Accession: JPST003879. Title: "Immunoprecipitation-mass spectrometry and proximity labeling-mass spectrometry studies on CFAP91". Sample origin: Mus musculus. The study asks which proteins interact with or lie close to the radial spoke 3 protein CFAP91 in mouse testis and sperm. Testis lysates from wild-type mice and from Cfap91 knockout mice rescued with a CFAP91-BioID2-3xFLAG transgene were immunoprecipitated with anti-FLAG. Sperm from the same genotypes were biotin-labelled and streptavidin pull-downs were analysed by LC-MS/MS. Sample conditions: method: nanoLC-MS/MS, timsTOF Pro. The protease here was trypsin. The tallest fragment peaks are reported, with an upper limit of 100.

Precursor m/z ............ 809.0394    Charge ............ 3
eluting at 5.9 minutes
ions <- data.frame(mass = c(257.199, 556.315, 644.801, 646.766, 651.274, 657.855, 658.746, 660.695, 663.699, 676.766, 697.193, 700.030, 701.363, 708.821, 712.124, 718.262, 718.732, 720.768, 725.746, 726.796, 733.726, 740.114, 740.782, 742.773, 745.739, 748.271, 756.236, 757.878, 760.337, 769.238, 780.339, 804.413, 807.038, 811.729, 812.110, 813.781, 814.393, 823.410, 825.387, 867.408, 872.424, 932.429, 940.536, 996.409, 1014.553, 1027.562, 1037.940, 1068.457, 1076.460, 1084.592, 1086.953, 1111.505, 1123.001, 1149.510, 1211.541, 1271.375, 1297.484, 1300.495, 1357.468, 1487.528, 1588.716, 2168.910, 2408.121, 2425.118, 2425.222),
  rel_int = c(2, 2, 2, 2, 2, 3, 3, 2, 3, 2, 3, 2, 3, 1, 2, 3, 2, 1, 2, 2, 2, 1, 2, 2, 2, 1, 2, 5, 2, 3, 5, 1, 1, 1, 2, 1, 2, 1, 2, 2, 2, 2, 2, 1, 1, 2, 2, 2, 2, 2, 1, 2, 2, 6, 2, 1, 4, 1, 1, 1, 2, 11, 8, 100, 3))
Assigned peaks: 780.34 y8; 996.41 y10; 1297.48 y13; 2168.91 y21; 257.20 b2; 940.54 b8; 1027.56 b9; 657.86 b12^2; 823.41 b15^2; 1111.51 b21^2; 1076.46 y21-17^2; 814.39 b15-18^2; 2425.12 p
Top hit: KKPIKDTESTDADSESEGDSTGK
Match probability: 90%
Alternative assignments: nothing close
Modifications: none; Precursor mass error: -7.3 ppm; Bonds covered: 8 of 22; Neutral mass: 2424.096 Da; Stretches of unproven order: P3-E8, D11-A12, S14-E15, S16-T21, G22-K23